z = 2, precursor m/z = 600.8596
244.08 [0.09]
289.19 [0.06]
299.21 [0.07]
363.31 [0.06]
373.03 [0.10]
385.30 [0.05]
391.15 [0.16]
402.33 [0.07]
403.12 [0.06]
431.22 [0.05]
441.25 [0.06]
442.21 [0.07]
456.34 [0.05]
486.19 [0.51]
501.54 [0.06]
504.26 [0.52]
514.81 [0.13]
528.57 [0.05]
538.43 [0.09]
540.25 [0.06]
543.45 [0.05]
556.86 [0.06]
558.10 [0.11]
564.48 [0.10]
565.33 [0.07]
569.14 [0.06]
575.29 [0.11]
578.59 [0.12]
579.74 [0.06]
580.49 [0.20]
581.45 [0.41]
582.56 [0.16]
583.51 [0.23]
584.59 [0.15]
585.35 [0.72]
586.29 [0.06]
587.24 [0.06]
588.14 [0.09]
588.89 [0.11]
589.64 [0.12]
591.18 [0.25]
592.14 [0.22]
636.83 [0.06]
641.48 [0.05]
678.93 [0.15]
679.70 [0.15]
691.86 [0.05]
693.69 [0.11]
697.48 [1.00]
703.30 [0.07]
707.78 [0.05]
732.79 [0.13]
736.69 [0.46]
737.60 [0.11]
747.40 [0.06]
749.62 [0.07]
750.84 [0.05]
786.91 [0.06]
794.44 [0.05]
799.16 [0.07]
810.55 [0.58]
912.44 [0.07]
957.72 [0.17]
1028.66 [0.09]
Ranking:
* TAAFLVPVLNR, 99%
Explained intensity: 40%; Cleavages seen: 6 of 10; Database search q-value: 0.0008; Measured neutral mass: 1199.705 Da; Residues whose order the peaks leave open: T1-A2, V6-V8, N10-R11
Interpreted peaks: [(289.19, "y2"), (402.33, "y3"), (697.48, "y6"), (810.55, "y7"), (957.72, "y8"), (1028.66, "y9"), (514.81, "y9^2"), (244.08, "b3"), (391.15, "b4"), (504.26, "b5"), (912.44, "b9"), (385.30, "y3-NH3"), (585.35, "b6-H2O"), (363.31, "a4"), (586.29, "b6-H2O iso1")]

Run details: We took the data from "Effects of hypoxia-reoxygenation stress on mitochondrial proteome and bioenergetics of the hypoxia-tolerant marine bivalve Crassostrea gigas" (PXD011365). Species sampled: Magallana gigas. Sample conditions: material: gill mitochondria. Digestion protease: trypsin. The data were collected using CID fragmentation. Fragments were measured at unit resolution, so match them within 0.5 m/z.